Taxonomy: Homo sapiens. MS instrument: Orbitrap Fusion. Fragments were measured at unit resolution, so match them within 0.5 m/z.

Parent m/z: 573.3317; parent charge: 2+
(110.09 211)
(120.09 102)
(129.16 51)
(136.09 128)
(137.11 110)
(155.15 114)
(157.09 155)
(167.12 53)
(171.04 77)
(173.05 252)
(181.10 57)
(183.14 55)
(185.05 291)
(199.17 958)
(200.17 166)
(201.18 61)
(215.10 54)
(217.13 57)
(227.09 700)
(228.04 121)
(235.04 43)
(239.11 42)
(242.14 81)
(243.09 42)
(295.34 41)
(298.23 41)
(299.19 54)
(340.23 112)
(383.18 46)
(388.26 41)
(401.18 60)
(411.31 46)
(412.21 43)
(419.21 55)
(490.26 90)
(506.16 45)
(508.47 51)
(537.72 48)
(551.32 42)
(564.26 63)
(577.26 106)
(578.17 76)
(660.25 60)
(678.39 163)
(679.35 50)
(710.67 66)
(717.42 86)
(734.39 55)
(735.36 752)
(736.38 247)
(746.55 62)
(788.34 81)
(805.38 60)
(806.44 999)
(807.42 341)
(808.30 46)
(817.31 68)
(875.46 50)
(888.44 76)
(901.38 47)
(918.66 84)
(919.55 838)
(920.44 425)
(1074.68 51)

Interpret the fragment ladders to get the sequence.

For the precursor at m/z 573.3317 in charge state 2+, the neutral mass is 1144.649 Da.

y series | from C-terminus | start H2O + H+ (19.018):
y 185.05: +166.03 = residues left unassigned
y 419.21: +234.16 = a gap consistent with A + Y, or F + S, or H + P, or M(+15.99) + S
y 490.26: +71.05 = A
y 577.26: +87.00 = S
y 678.39: +101.13 = T
y 735.36: +56.97 = G
y 806.44: +71.08 = A
y 919.55: +113.11 = L/I
Going from the last y ion to the whole peptide (MH+): 226.11 = a gap consistent with E + P, or L/I + L/I

From a start of one proton (1.007), the b ions read from the N-terminal end:
b2 227.09: +226.08 = a gap consistent with E + P, or L/I + L/I
b3 340.23: +113.14 = L/I
b4 411.31: +71.08 = A

From these steps alone: {226.08}LAGTSA{234.16}{166.03}. I and L are not distinguished.

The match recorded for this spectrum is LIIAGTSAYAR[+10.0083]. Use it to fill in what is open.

The gap of 226.08 is LI, calculated 226.168.
The gap of 234.16 is YA, calculated 234.100.
The gap of 166.03 is R[+10.0083], calculated 166.109.
The peptide's calculated mass is 1144.648 Da.

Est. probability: 0.99
Annotation:
ion	m/z
y1	185.05
y3	419.21
y4	490.26
y5	577.26
y6	678.39
y7	735.36
y8	806.44
y9	919.55
b2	227.09
b3	340.23
b4	411.31
y1-18	167.12
y2-17	239.11
y3-18	401.18
y6-18	660.25
y7-18	717.42
y8-18	788.34
y9-18	901.38
b6-18	551.32
a2	199.17
imm. Y	136.09
y6 M+1	679.35
y7 M+1	736.38
y8 M+1	807.42
y9 M+1	920.44